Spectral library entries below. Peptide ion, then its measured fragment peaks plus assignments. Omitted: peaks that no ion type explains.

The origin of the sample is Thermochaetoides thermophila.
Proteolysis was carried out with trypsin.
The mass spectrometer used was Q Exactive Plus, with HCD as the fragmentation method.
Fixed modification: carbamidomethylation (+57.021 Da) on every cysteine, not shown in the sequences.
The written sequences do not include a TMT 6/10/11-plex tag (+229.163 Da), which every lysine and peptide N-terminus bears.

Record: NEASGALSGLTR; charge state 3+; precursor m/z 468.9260
[145.06,3] <int. SG>
[158.09,4] <y1-NH3>
[175.12,14] <y1>
[201.12,3] <int. LS>
[230.17,7] <cleaved tag>
[259.14,10] <y2-NH3>
[276.17,5] <y2>
[344.21,9] <b1>
[389.25,6] <y3>
[445.26,6] <a2>
[446.27,42] <y4>
[473.25,44] <b2>
[515.29,4] <y5-H2O>
[533.30,100] <y5>
[544.29,21] <b3>
[613.31,5] <b4-H2O>
[628.38,5] <y6-H2O>
[631.32,15] <b4>
[646.39,30] <y6>
[660.35,4] <a5>
[670.33,8] <b5-H2O>
[688.34,79] <b5>
[717.42,5] <y7>
[731.39,23] <a6>
[741.37,5] <b6-H2O>
[759.38,65] <b6>
[774.45,10] <y8>
[861.48,7] <y9>
[872.47,4] <b7>
Match confidence: firm

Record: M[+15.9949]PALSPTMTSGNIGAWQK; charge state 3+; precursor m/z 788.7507
[104.05,5] <M immonium>
[159.09,9] <W immonium>
[171.11,5] <int. IG>
[230.17,14] <cleaved tag>
[259.10,5] <int. SGN>
[376.27,36] <y1>
[377.20,15] <b1>
[487.31,7] <y2-NH3>
[504.33,37] <y2>
[545.29,9] <b3>
[594.38,8] <b4-CH4SO>
[658.38,31] <b4>
[681.41,16] <b5-CH4SO>
[690.41,42] <y3>
[727.40,8] <b5-H2O>
[745.41,54] <b5>
[761.45,19] <y4>
[818.47,100] <y5>
[879.51,6] <b7-CH4SO>
[925.50,13] <b7-H2O>
[931.56,11] <y6>
[943.51,27] <b7>
[1010.55,6] <b8-CH4SO>
[1045.60,6] <y7>
[1074.55,14] <b8>
[1102.62,10] <y8>
[1175.60,5] <b9>
[1189.65,7] <y9>
Match confidence: firm

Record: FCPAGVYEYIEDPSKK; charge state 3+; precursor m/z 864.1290
[136.08,13] <Y immonium>
[230.17,27] <cleaved tag>
[293.11,4] <int. YE>
[376.27,11] <y1>
[377.24,8] <b1>
[459.31,100] <y4^2>
[537.27,14] <b2>
[719.42,4] <y8^2>
[762.38,8] <b5>
[858.12,5] <precursor-H2O^3>
[861.45,18] <b6>
[917.62,25] <y4>
[1024.51,5] <b7>
[1027.56,9] <y14^2>
[1032.65,6] <y5>
[1153.55,11] <b8>
[1161.69,7] <y6>
[1316.62,5] <b9>
[1673.76,8] <b12>
Match confidence: firm